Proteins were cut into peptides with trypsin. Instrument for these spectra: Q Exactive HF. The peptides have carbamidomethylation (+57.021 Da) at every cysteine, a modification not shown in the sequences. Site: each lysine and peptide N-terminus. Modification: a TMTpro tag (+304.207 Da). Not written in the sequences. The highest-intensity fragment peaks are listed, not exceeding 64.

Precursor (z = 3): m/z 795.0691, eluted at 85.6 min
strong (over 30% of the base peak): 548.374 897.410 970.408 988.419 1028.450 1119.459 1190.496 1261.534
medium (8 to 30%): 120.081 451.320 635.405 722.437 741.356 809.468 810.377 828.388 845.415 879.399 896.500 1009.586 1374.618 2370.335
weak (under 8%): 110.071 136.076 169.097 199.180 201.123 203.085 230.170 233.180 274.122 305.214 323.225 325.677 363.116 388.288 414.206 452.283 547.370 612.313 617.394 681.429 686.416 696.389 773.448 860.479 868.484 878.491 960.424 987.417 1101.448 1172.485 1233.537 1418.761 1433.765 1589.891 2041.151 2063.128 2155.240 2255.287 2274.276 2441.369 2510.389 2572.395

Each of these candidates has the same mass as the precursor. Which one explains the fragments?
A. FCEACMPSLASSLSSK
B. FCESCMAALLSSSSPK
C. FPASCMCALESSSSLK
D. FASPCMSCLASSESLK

B.

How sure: 0.99
What each peak is: 120.081: imm. F, 201.123: int(LS), 203.085: int(MA), 274.122: int(MAA), 305.214: tag ion, 363.116: int(CMA), 451.320: y1, 452.283: b1, 548.374: y2, 612.313: b2, 617.394: y3-H2O, 635.405: y3, 722.437: y4, 741.356: b3, 809.468: y5, 810.377: b4-H2O, 828.388: b4, 878.491: y6-H2O, 896.500: y6, 960.424: a5, 970.408: b5-H2O, 988.419: b5, 1009.586: y7, 1101.448: b6-H2O, 1119.459: b6, 1172.485: b7-H2O, 1190.496: b7, 1233.537: a8, 1261.534: b8, 1374.618: b9